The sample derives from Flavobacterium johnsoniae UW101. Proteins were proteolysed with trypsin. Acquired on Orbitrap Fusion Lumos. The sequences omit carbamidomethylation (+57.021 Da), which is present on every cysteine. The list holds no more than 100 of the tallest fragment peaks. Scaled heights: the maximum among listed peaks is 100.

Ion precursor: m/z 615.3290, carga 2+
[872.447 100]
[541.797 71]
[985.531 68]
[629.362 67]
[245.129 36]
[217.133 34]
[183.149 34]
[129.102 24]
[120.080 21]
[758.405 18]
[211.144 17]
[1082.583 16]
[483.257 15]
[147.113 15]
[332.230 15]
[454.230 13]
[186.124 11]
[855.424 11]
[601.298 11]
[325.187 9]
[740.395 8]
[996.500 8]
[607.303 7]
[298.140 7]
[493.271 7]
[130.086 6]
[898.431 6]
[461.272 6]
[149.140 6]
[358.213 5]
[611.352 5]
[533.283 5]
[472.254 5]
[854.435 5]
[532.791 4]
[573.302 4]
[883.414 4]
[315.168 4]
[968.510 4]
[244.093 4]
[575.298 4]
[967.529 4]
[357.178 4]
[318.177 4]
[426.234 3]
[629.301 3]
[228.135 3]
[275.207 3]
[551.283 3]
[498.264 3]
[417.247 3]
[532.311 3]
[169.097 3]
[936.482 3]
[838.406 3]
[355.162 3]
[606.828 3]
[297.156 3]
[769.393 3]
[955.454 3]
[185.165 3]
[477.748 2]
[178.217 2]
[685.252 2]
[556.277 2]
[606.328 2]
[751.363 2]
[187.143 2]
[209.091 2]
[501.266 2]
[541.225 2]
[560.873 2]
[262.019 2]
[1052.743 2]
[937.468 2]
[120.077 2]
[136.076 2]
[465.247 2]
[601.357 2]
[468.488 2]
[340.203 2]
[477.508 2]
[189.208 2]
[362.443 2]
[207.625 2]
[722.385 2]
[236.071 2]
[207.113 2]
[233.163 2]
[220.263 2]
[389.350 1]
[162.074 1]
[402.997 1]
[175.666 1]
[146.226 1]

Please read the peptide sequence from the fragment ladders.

Precursor m/z 615.3290 at 2+ works out to 1228.643 Da neutral mass.

The y ladder begins at 19.018 (water plus a proton) and is read from the C-terminus:
y1 147.113: +128.095 = K
y2 275.207: +128.094 = K
y3 332.230: +57.023 = G
y4 461.272: +129.042 = E
y5 532.311: +71.039 = A
y6 629.362: +97.051 = P
y7 758.405: +129.043 = E
y8 872.447: +114.042 = N
y9 985.531: +113.084 = L/I
y10 1082.583: +97.052 = P
From the final y ion to the whole peptide (MH+): 147.07 = F

b ions in order from the N-terminus, measured from a proton (1.007):
b2 245.129: +244.122 = possibly F + P, or L/I + M
b3 358.213: +113.084 = L/I
b4 472.254: +114.041 = N
b5 601.298: +129.044 = E
b7 769.393: +168.095 = possibly A + P
b8 898.431: +129.038 = E
b9 955.454: +57.023 = G
Taking water and the last b ion from MH+ leaves 256.19 = perhaps K + K

The spectrum matches FPINEPAEGKK, whose calculated mass is 1228.645 Da. The ladders do not distinguish L from I.

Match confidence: near certain
Ions assigned: 147.113 (y1) | 275.207 (y2) | 332.230 (y3) | 461.272 (y4) | 532.311 (y5) | 629.362 (y6) | 758.405 (y7) | 872.447 (y8) | 985.531 (y9) | 493.271 (y9++) | 1082.583 (y10) | 541.797 (y10++) | 245.129 (b2) | 358.213 (b3) | 472.254 (b4) | 601.298 (b5) | 769.393 (b7) | 898.431 (b8) | 955.454 (b9) | 129.102 (y1-H2O) | 130.086 (y1-NH3) | 611.352 (y6-H2O) | 740.395 (y7-H2O) | 854.435 (y8-H2O) | 855.424 (y8-NH3) | 967.529 (y9-H2O) | 968.510 (y9-NH3) | 532.791 (y10-H2O++) | 533.283 (y10-NH3++) | 340.203 (b3-H2O) | 217.133 (a2) | 573.302 (a5) | 606.328 (prec-H2O++) | 169.097 (internal PA) | 183.149 (internal PI-CO) | 186.124 (internal GK) | 211.144 (internal PI) | 228.135 (internal IN) | 244.093 (internal NE) | 297.156 (internal EGK-H2O) | 298.140 (internal EPA) | 315.168 (internal EGK) | 325.187 (internal PIN) | 355.162 (internal PAEG) | 357.178 (internal INE) | 454.230 (internal PINE) | 483.257 (internal PAEGK) | 551.283 (internal PINEP) | 120.080 (imm. F) | 606.828 (prec-H2O++ isotope)